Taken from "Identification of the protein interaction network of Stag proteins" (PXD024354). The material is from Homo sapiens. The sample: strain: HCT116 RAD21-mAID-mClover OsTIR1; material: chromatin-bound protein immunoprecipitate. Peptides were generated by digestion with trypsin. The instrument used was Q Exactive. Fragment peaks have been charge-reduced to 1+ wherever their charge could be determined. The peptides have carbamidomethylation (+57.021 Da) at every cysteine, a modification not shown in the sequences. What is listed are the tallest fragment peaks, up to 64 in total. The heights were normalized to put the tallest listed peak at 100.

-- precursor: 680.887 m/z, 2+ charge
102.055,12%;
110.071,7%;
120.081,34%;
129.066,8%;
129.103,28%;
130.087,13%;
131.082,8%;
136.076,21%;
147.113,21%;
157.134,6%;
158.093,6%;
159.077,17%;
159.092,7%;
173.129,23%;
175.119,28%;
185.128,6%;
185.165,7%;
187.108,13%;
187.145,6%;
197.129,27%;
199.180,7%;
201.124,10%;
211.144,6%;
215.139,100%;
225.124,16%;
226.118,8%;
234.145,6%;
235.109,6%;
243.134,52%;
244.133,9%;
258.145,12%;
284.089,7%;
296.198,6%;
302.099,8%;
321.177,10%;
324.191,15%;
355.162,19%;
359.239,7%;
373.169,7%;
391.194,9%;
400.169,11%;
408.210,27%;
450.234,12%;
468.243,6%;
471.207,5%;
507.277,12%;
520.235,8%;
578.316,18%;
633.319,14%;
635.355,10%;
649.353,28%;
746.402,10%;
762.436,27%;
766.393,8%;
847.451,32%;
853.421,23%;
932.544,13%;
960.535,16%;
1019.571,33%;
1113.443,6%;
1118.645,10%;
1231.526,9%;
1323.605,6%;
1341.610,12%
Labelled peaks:
102.055 a1
129.103 y1-H2O
130.087 y1-NH3
147.113 y1
157.134 internal-LA-CO
185.128 internal-LA
187.108 internal-VS
215.139 a2
225.124 b2-H2O
234.145 y2
243.134 b2
258.145 internal-SGL
321.177 y3
324.191 b3-H2O
408.210 y4
468.243 b5-H2O
507.277 y5
578.316 y6
649.353 y7
762.436 y8
932.544 y10
1019.571 y11
1118.645 y12
Sequence: EIVSGLLAAVSSSK
Confidence: 0.99
Mods: none | Calculated monoisotopic mass: 1359.7609 Da | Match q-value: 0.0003 | Protein match: Protein ITPRID2 (ITPRID2, P28290) | Position in protein: 1237-1250 | Observed mass: 1359.759 Da